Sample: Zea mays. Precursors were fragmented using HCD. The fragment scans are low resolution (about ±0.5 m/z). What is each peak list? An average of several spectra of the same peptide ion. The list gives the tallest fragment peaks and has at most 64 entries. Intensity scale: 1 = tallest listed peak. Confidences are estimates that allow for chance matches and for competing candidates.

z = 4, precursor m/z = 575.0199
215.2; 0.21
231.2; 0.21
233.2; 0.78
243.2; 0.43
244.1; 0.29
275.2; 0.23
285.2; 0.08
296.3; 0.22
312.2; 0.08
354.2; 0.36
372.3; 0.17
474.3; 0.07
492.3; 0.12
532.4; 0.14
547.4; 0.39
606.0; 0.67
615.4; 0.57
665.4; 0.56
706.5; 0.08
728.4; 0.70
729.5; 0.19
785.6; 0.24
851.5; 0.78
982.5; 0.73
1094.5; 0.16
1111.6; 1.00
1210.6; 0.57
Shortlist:
1. EELENLVM[Oxidation]LVEMWDEHHK | 98%
PTMs: oxidation on M8; Theoretical neutral mass: 2296.0504 Da; Matched intensity: 70%; Backbone bonds with an ion: 8 of 17; Protein match: Acyclic sesquiterpene synthase (TPS1, Q84ZW8); Organism: Zea mays; Order not shown by the fragments: E1-L3, E4-N5, V7-L9, D14-K18
Ion assignments:
  1111.6 y8
  851.5 y6
  982.5 y7
  728.4 b6
  606.0 y9 2+
  615.4 b5
  1210.6 y9
  665.4 y5
  354.2 b3-H2O
  785.6 y12 2+
  231.2 a2
  729.5 b6 isotope
  372.3 b3
  1094.5 y8-NH3
  532.4 y4-H2O